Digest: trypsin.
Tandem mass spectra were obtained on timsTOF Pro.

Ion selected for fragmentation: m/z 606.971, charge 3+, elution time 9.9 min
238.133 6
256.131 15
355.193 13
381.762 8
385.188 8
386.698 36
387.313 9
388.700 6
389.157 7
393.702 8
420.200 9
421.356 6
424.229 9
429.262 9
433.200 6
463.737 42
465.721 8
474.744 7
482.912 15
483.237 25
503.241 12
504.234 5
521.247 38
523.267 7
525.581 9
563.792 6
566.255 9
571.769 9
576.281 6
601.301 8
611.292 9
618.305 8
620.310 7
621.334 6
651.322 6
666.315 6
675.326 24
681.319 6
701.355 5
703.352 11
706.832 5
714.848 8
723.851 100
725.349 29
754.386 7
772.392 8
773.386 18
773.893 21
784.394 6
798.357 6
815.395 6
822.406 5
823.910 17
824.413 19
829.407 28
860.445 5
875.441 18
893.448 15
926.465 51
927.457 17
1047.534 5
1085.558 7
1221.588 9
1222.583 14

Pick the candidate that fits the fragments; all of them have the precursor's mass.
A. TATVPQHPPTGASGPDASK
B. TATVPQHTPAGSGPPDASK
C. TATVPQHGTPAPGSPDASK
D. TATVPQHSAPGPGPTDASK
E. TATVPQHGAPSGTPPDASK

Best fit: D
Matched b and y fragment ions: 6 for A, 7 for B, 10 for C, 17 for D and 9 for E.

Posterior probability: 99%
Fragment assignments: 723.85 (y15(2+)), 926.47 (y10), 463.74 (y10(2+)), 521.25 (y5), 386.70 (y8(2+)), 829.41 (y9), 675.33 (y7), 773.89 (y16(2+) M+1), 824.41 (y17(2+) M+1), 875.44 (b9-18), 773.39 (y16(2+)), 823.91 (y17(2+)), 256.13 (b3-18), 893.45 (b9), 355.19 (b4-18), 503.24 (y5-18), 611.29 (y13(2+)), 1221.59 (y13), 772.39 (y8), 714.85 (y15-18(2+)), 618.31 (y6), 601.30 (b13(2+)), 754.39 (y8-18), 815.40 (y17-17(2+)), 666.32 (y14-18(2+)), 784.39 (b17-18(2+)), 563.79 (b12-18(2+)), 1047.53 (b11), 822.41 (b8), 504.23 (y5-17)